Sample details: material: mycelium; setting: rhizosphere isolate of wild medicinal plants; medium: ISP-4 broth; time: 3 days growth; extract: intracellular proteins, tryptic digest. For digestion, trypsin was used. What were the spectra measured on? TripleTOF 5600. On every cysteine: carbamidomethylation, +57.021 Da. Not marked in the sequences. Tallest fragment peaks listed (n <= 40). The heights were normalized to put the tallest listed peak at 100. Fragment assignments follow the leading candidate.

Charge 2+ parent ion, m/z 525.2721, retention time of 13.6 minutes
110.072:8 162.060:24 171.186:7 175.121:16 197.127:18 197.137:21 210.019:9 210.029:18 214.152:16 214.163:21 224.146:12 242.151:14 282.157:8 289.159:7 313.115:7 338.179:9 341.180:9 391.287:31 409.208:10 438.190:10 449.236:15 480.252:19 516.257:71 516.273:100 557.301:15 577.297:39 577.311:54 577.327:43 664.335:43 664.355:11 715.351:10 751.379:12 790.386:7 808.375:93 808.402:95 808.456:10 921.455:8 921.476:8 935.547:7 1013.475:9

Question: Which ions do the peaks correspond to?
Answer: y_1 (175.121) | a_2 (214.152) | b_2 (242.151) | y_5^2+ (289.159) | y_2 (338.179) | y_4 (480.252) | parent-H2O^2+ (516.273) | y_5 (577.311) | y_6 (664.335) | y_7 (751.379) | y_8-H2O (790.386) | y_8 (808.402) | y_9 (921.476)

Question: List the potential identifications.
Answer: QLGSSPAAYR
Probability: 99%

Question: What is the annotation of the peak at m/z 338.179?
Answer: The ion y_2 accounts for m/z 338.179: the last 2 residues (YR), charge 1+.